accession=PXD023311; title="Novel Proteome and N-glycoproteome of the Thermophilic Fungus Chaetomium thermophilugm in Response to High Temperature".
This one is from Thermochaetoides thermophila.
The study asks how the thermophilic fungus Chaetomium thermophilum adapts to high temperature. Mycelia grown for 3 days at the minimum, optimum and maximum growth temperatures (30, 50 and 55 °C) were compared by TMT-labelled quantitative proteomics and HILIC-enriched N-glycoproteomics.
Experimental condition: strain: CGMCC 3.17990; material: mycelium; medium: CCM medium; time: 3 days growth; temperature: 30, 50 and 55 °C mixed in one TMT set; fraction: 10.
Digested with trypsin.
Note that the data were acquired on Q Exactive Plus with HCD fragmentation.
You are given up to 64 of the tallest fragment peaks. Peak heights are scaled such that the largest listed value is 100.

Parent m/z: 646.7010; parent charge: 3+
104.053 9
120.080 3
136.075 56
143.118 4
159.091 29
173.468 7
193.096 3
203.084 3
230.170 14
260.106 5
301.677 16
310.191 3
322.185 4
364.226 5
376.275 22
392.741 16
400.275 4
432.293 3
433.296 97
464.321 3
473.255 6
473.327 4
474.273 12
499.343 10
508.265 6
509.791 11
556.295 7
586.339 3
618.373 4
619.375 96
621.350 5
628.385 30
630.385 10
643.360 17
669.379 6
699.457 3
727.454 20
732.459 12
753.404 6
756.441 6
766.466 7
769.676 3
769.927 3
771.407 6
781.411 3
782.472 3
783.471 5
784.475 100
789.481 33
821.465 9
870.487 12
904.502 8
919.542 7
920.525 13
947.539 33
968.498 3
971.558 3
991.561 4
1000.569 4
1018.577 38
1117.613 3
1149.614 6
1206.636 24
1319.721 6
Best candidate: [+229.1629]-GIVEVGYAMGLWGK[+229.1629] (confident, 99%)
Modifications: a TMT 6/10/11-plex tag on the N-terminus and a TMT 6/10/11-plex tag on K14 | Theoretical neutral mass: 1937.0850 Da | Precursor error: -2.0 ppm | Matched intensity: 77% | Bonds covered: 12 of 13 | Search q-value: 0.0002 | Source protein: aldehyde dehydrogenase (NAD(+)) (CTHT_0012800, G0S195) | Organism: Chaetomium thermophilum | Stretches of unproven order: G1-I2
Peaks accounted for:
immonium M: 104.053
immonium Y: 136.075
immonium W: 159.091
int(AM): 203.084
cleaved tag: 230.170
int(AMG): 260.106
y3-NH3++: 301.677
y3++: 310.191
y1: 376.275
b2: 400.275
y2: 433.296
b3: 499.343
y3: 619.375
b4: 628.385
a5: 699.457
b5: 727.454
y4: 732.459
b6-H2O: 766.466
b6: 784.475
y5: 789.481
a7: 919.542
y6: 920.525
b7: 947.539
y7: 991.561
b8-H2O: 1000.569
b8: 1018.577
b9: 1149.614
b10: 1206.636
b11: 1319.721